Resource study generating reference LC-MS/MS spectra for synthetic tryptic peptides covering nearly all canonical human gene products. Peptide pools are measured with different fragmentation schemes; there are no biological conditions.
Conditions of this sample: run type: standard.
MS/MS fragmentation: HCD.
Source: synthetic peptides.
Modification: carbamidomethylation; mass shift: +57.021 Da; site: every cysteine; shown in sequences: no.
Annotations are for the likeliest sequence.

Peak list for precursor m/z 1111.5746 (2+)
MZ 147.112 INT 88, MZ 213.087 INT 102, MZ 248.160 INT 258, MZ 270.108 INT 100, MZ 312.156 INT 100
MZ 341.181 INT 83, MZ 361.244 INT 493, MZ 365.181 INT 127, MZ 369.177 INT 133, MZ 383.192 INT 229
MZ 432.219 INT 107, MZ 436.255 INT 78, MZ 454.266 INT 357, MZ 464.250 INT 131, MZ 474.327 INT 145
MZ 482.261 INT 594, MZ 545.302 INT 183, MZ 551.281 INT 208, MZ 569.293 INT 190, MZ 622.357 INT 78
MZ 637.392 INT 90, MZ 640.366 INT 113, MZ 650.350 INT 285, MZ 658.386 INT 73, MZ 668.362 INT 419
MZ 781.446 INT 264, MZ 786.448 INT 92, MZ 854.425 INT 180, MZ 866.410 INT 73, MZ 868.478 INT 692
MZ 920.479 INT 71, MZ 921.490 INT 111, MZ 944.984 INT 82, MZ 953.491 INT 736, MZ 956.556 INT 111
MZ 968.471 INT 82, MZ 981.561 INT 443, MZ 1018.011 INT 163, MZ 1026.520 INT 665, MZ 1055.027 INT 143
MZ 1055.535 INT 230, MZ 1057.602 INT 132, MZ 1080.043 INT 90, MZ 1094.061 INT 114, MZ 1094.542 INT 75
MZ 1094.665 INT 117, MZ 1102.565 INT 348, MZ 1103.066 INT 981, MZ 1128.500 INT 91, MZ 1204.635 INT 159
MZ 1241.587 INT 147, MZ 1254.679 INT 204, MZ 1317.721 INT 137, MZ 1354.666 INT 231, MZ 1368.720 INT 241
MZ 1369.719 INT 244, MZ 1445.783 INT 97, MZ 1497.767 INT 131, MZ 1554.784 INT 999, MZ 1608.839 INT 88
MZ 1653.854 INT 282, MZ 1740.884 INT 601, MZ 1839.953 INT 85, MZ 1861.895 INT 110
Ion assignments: y1 at 147.11; y2 at 248.16; y3 at 361.24; y4 at 474.33; y5 at 637.39; y7 at 781.45; y8 at 868.48; y9 at 981.56; y11 at 1254.68; y12 at 1368.72; y13 at 1497.77; y14 at 1554.78; y15 at 1653.85; y16 at 1740.88; y17 at 1839.95; y17^2 at 920.48; y19^2 at 1026.52; y20^2 at 1055.03; b4 at 383.19; b5 at 482.26; b6 at 569.29; b7 at 668.36; b9 at 854.43; b10 at 968.47; b11 at 1128.50; b12 at 1241.59; b13 at 1354.67; b18 at 1861.90; y19-NH3^2 at 1018.01; b4-H2O at 365.18; b5-H2O at 464.25; b6-H2O at 551.28; b7-H2O at 650.35; a5 at 454.27; a7 at 640.37; precursor-H2O^2 at 1102.57; precursor-NH3^2 at 1103.07; internal PD at 213.09; internal GPD at 270.11; internal PDV at 312.16; internal GPDV at 369.18; y20^2 iso1 at 1055.54; y12 iso1 at 1369.72
Ranking:
1) LGPDVSVGENCIISGSYILTK (99%)
Mass error: +2.1 ppm
Intensity explained: 81%
Bonds covered: 18 of 20
Measured neutral mass: 2221.135 Da